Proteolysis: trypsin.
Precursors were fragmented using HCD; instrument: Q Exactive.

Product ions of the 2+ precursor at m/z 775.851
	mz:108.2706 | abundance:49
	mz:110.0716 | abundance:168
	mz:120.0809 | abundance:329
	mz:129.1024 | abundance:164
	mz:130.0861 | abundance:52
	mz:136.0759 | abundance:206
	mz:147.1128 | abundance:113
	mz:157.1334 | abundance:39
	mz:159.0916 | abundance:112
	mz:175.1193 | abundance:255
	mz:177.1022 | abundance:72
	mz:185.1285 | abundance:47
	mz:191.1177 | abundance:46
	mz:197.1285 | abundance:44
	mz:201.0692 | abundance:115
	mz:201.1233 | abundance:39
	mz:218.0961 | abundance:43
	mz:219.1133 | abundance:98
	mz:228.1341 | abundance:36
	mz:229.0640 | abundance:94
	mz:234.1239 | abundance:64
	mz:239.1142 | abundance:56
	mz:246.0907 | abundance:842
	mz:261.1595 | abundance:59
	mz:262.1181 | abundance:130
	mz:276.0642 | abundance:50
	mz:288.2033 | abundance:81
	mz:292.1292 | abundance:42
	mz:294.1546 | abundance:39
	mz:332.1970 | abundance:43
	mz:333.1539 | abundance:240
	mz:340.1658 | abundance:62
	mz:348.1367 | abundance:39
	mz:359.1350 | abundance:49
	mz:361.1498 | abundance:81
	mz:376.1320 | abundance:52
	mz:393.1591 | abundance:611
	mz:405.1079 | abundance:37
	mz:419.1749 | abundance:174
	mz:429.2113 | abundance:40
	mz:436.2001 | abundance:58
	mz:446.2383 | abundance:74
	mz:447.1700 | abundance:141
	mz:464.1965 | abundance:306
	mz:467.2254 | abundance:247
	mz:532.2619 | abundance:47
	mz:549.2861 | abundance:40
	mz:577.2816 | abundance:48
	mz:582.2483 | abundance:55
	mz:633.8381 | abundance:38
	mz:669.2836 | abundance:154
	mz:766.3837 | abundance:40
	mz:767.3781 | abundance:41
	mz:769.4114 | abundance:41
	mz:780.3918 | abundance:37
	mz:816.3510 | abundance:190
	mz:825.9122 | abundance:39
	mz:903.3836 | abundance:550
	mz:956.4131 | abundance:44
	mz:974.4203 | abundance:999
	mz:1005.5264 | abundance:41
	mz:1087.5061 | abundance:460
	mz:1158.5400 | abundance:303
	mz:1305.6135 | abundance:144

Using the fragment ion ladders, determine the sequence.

A precursor at m/z 775.851 with charge 2+ means a neutral mass of 1549.687 Da.

For the y series, read from the C-terminus and start from water plus a proton (19.018):
y1 175.1193: +156.1015 = R
y3 467.2254: +292.1061 = possibly E + Y
y4 582.2483: +115.0229 = D
y5 669.2836: +87.0353 = S
y6 816.3510: +147.0674 = F
y7 903.3836: +87.0326 = S
y8 974.4203: +71.0367 = A
y9 1087.5061: +113.0858 = L/I
y10 1158.5400: +71.0339 = A
y11 1305.6135: +147.0735 = F
Step from the final y ion to the whole peptide (MH+): 245.08 = possibly M + N

We read the b series from the N-terminus, starting from a proton (1.007):
b2 246.0907: +245.0834 = possibly M + N
b3 393.1591: +147.0684 = F
b4 464.1965: +71.0374 = A
b5 577.2816: +113.0851 = L/I

Combined: <gap 245.0834>FALASFSD<gap 292.1061>R. These steps give only the mass of each gap. Read L as L or I.

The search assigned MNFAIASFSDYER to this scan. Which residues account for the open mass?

245.0834 = MN (calculated 245.083)
292.1061 = YE (calculated 292.106)
Whole peptide: calculated 1549.687 Da, measured 1549.687.

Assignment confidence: 0.99
Marked peaks: y1 +R = 175.1193, y3 +YE = 467.2254, y4 +D = 582.2483, y5 +S = 669.2836, y6 +F = 816.3510, y7 +S = 903.3836, y8 +A = 974.4203, y9 +I = 1087.5061, y10 +A = 1158.5400, y11 +F = 1305.6135, b2 +MN = 246.0907, b3 +F = 393.1591, b4 +A = 464.1965, b5 +I = 577.2816, y8-H2O = 956.4131, b2-NH3 = 229.0640, b3-NH3 = 376.1320, b4-NH3 = 447.1700, a2 = 218.0961, a4 = 436.2001, a5 = 549.2861, int AI-CO = 157.1334, int AI = 185.1285, int FA-CO = 191.1177, int FA = 219.1133, int NF-CO = 234.1239, int NF = 262.1181, int FAI = 332.1970, int NFA = 333.1539, int NFAI = 446.2383, immonium F = 120.0809, immonium Y = 136.0759